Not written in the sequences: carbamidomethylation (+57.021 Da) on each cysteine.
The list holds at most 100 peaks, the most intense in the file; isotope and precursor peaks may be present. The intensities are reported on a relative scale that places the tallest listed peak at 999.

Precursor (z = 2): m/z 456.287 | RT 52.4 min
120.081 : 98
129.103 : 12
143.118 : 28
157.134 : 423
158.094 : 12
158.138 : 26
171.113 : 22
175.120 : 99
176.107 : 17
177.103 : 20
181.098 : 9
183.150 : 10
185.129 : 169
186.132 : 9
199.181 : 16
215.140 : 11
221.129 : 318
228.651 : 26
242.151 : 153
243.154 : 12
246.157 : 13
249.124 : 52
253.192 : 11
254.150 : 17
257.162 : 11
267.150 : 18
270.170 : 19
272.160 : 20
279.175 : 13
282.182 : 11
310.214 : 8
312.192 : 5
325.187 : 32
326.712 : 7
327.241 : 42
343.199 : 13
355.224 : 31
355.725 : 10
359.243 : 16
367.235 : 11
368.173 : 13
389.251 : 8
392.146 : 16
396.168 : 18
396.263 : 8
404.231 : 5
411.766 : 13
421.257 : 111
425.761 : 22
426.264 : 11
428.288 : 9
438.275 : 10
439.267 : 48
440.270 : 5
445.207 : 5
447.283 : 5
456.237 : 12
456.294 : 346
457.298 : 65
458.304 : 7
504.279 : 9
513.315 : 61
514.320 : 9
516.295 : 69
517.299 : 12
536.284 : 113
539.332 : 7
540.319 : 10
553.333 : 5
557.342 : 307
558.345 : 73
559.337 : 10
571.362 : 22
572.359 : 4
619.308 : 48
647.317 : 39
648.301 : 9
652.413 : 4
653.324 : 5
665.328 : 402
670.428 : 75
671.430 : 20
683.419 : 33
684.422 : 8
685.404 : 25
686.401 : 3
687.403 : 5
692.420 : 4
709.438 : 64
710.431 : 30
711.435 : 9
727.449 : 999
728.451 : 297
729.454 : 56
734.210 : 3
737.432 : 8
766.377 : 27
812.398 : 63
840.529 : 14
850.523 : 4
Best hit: ALGLTPLAR (0.99)
Modified residues: none; Calculated monoisotopic mass: 910.5600 Da; Intensity explained: 57%; Bond coverage: 8 of 8; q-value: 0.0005; Observed mass: 910.559 Da
Interpreted peaks: 143.118 internal-LG-CO; 157.134 a2; 158.094 y1-NH3; 158.138 a2 iso1; 171.113 internal-LG; 175.120 y1; 185.129 b2; 186.132 b2 iso1; 215.140 internal-LT; 228.651 y4++; 242.151 b3; 243.154 b3 iso1; 246.157 y2; 254.150 internal-GLT-H2O; 270.170 y5-H2O++; 272.160 internal-GLT; 279.175 y5++; 282.182 internal-PLA; 312.192 internal-LTP; 326.712 y6-H2O++; 355.224 y7-H2O++; 355.725 y7-H2O++ iso1; 359.243 y3; 411.766 y8-H2O++; 438.275 b5-H2O; 439.267 y4-NH3; 440.270 y4-NH3 iso1; 447.283 precursor-H2O++; 539.332 y5-H2O; 540.319 y5-NH3; 553.333 b6; 557.342 y5; 558.345 y5 iso1; 652.413 y6-H2O; 670.428 y6; 671.430 y6 iso1; 709.438 y7-H2O; 727.449 y7; 728.451 y7 iso1; 729.454 y7 iso2; 840.529 y8
Further peaks fit a co-eluting peptide: TFEDFVR, 2+, precursor 457.22. Ions: 249.124 b2; 421.257 y3; 536.284 y4; 665.328 y5; 812.398 y6

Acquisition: Enzyme: trypsin. Data were collected with HCD fragmentation on Q Exactive.